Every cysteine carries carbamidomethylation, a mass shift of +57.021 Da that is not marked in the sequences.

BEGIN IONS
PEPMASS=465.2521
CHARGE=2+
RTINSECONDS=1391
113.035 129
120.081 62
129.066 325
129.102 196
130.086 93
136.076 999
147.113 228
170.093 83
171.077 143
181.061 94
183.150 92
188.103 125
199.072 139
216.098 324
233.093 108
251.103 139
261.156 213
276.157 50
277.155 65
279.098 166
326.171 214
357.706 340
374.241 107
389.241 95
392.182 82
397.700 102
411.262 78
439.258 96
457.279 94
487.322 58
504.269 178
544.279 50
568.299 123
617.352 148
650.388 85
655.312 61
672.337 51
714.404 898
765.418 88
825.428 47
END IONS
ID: TNPLDLEK (99%)
Modifications: none
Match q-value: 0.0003
Observed mass: 928.490 Da
Residues whose order the peaks leave open: T1-N2
Labelled peaks: 129.102 = y_1-H2O, 130.086 = y_1-NH3, 147.113 = y_1, 188.103 = a_2, 199.072 = b_2-NH3, 216.098 = b_2, 276.157 = y_2, 326.171 = internal PLD, 357.706 = y_6²⁺, 389.241 = y_3, 439.258 = internal PLDL, 504.269 = y_4, 568.299 = internal PLDLE, 617.352 = y_5, 714.404 = y_6

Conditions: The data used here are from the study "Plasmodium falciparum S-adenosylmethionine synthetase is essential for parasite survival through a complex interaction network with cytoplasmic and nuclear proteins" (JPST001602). The sample: organism: Plasmodium falciparum; strain: NF54; extract: streptavidin pull-down of biotinylated proteins; method: nanoLC-MS/MS Orbitrap Exploris 480 DDA positive mode. Digestion protease: trypsin. Fragmentation | HCD.